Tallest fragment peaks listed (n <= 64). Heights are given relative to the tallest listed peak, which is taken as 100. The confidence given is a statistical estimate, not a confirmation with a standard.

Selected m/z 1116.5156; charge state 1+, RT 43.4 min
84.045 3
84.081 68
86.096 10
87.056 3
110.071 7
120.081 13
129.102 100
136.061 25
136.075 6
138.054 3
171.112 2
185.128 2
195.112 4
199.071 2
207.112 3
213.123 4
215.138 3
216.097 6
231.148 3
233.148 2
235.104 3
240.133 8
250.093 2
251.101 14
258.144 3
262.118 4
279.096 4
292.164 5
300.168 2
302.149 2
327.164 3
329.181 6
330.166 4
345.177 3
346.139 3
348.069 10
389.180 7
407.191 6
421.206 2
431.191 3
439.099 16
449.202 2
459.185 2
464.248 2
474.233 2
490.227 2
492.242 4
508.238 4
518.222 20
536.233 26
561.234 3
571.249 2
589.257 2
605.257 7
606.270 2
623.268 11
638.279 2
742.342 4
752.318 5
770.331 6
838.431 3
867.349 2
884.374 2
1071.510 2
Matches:
1. DYKESFNTI, confident, 99%
Mods: none; Calculated mass: 1115.5135 Da; Precursor error: -4.6 ppm; Explained intensity: 48%; Backbone bonds with an ion: 6 of 8; Measured neutral mass: 1115.508 Da; Order not shown by the fragments: D1-Y2, T8-I9
Fragment assignments: 233.148 [y2], 838.431 [y7], 279.096 [b2], 407.191 [b3], 536.233 [b4], 623.268 [b5], 770.331 [b6], 884.374 [b7], 215.138 [y2-H2O], 329.181 [y3-H2O], 518.222 [b4-H2O], 605.257 [b5-H2O], 752.318 [b6-H2O], 867.349 [b7-NH3], 251.101 [a2], 508.238 [a4], 742.342 [a6], 327.164 [int(KES-H2O)], 345.177 [int(KES)], 421.206 [int(YKE)], 492.242 [int(KESF)], 84.045 [immonium E-H2O], 84.081 [immonium K-NH3], 86.096 [immonium L/I], 87.056 [immonium N], 120.081 [immonium F], 136.075 [immonium Y]

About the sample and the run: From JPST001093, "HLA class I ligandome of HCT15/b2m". Material from Homo sapiens was analysed. Sample preparation did not include digestion with a protease. Which instrument? Q Exactive.